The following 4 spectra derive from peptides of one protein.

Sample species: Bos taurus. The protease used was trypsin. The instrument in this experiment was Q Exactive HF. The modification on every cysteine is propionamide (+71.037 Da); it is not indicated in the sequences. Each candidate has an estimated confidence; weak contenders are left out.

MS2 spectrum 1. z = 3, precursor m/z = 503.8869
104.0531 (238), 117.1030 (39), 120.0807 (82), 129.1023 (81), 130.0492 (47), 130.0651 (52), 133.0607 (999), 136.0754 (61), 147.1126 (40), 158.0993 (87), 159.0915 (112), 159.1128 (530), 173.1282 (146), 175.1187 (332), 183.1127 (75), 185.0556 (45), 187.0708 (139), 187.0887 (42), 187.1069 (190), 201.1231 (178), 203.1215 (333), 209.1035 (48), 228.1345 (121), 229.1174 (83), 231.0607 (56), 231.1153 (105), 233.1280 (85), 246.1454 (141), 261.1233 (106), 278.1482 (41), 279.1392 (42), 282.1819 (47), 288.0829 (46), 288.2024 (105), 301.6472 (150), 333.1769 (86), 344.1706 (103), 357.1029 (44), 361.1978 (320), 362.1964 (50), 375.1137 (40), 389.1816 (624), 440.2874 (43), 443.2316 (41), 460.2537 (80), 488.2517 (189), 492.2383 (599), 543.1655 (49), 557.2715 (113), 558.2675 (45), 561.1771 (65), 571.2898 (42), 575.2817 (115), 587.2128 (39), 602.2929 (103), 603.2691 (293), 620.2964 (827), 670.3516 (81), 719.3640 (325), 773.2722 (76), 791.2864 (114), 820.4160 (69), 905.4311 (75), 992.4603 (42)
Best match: MVDDGSGEVQMWR - 99%
Labelled peaks: imm(M) 104.05 | imm(W) 159.09 | y_1+ 175.12 | internal GE 187.07 | internal EV-CO 201.12 | a_2+ 203.12 | internal VQ 228.13 | internal EV 229.12 | internal DD 231.06 | b_2+ 231.12 | internal DDG 288.08 | y_2-NH3+ 344.17 | y_2+ 361.20 | internal DDGS 375.11 | y_3+ 492.24 | b_6-H2O+ 587.21 | y_4-NH3+ 603.27 | y_4+ 620.30 | y_5+ 719.36 | b_8-H2O+ 773.27 | b_8+ 791.29 | y_7+ 905.43 | y_8+ 992.46

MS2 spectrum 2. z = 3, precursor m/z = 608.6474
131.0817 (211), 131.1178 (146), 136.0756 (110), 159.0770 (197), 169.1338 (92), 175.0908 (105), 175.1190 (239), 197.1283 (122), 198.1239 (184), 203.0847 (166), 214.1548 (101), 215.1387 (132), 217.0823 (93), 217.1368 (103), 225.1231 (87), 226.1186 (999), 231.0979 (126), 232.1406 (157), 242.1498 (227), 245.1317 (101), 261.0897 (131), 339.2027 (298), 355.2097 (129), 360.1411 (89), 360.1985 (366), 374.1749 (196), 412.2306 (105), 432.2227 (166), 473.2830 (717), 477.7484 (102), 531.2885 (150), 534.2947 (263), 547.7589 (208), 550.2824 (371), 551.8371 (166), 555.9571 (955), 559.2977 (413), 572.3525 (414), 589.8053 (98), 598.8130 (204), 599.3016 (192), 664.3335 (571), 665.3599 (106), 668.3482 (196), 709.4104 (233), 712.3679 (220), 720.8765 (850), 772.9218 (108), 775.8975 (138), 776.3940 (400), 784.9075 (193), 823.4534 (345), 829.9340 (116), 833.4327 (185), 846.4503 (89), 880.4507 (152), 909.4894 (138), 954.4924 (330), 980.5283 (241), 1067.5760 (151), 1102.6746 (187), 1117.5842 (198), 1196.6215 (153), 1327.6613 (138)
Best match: ASPQLMEIMNHVLGQR - 99%
Labelled peaks: a_2+ 131.08 | b_2+ 159.08 | y_1+ 175.12 | internal PQ-CO 198.12 | internal QL-CO 214.15 | internal LM-CO 217.14 | internal PQ 226.12 | internal QL 242.15 | internal LM 245.13 | internal ME 261.09 | internal PQL 339.20 | y_6++ 355.21 | y_3+ 360.20 | internal LME 374.17 | y_7++ 412.23 | y_4+ 473.28 | y_8++ 477.75 | y_9++ 534.29 | y_14+++ 555.96 | y_5+ 572.35 | y_10-H2O++ 589.81 | y_10++ 598.81 | y_11++ 664.33 | y_6+ 709.41 | y_12-NH3++ 712.37 | y_12++ 720.88 | y_13-H2O++ 775.90 | y_13-NH3++ 776.39 | y_13++ 784.91 | y_7+ 823.45 | y_14++ 833.43 | y_8+ 954.49 | y_9+ 1067.58 | y_10+ 1196.62 | y_11+ 1327.66

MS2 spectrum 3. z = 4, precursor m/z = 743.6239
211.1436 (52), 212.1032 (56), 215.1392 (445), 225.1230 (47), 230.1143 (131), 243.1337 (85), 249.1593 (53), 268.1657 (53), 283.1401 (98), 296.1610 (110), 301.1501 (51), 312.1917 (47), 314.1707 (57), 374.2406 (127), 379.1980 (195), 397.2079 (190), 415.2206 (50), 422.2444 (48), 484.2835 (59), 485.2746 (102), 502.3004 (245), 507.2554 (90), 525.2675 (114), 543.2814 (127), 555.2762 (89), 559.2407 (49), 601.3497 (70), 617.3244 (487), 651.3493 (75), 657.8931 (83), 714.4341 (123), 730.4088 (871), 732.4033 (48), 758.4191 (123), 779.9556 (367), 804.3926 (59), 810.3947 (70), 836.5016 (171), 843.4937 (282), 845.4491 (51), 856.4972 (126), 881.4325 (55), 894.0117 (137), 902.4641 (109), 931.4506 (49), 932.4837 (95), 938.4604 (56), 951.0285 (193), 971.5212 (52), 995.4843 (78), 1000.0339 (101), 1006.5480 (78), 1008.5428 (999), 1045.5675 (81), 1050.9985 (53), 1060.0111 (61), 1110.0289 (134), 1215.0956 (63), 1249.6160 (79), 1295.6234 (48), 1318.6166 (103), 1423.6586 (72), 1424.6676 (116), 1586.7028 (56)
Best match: EIATQPLTQDLLSHEDCYILDQGGLK - 99%
Labelled peaks: internal PL 211.14 | internal TQ-H2O 212.10 | a_2+ 215.14 | b_2-H2O+ 225.12 | internal TQ 230.11 | b_2+ 243.13 | internal ATQ-H2O 283.14 | b_3-H2O+ 296.16 | internal ATQ 301.15 | internal PLT 312.19 | b_3+ 314.17 | y_4+ 374.24 | b_4-H2O+ 397.21 | b_4+ 415.22 | y_8++ 422.24 | y_5-NH3+ 485.27 | y_5+ 502.30 | b_5-H2O+ 525.27 | b_5+ 543.28 | internal PLTQD 555.28 | y_6+ 617.32 | y_7+ 730.41 | y_21+++ 810.39 | y_8+ 843.49 | y_15++ 881.43 | y_17++ 995.48 | y_9+ 1006.55 | y_18-NH3++ 1051.00 | y_19++ 1110.03 | y_21++ 1215.10 | y_11+ 1295.62 | y_12+ 1424.67

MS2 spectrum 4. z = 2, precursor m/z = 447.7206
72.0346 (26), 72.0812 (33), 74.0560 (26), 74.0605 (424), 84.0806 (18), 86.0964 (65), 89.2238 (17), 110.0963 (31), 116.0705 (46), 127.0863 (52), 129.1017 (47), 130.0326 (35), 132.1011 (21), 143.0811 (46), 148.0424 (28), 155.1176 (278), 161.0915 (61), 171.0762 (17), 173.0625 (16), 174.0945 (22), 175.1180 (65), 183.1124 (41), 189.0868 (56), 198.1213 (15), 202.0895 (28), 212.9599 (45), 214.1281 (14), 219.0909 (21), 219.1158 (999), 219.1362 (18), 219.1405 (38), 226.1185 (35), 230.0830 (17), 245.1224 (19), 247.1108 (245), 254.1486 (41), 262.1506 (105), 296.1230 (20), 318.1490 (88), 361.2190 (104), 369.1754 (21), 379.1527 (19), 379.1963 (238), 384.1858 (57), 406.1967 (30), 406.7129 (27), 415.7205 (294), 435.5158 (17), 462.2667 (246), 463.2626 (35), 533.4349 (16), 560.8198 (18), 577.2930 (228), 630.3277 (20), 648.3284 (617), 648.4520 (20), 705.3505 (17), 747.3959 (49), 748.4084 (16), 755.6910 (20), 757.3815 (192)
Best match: M(+15.99)VADTVSR - 99%
Labelled peaks: imm(V) 72.08 | imm(T) 74.06 | y_1+ 175.12 | b_2-CH4SO+ 183.11 | a_2+ 219.12 | y_2-NH3+ 245.12 | b_2+ 247.11 | b_3-CH4SO+ 254.15 | y_2+ 262.15 | b_3+ 318.15 | y_3+ 361.22 | b_4-CH4SO+ 369.18 | precursor-CH4SO++ 415.72 | y_4+ 462.27 | y_5+ 577.29 | y_6+ 648.33 | y_7+ 747.40

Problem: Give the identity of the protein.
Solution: Villin-1 (VIL1, Q3SZP7).

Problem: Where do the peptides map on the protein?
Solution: ASPQLMEIMNHVLGQR (218-233), EIATQPLTQDLLSHEDCYILDQGGLK (269-294), MVDDGSGEVQMWR (392-404), MVADTVSR (572-579).

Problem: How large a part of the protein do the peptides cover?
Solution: Covered: 63 of 827 residues = 8%.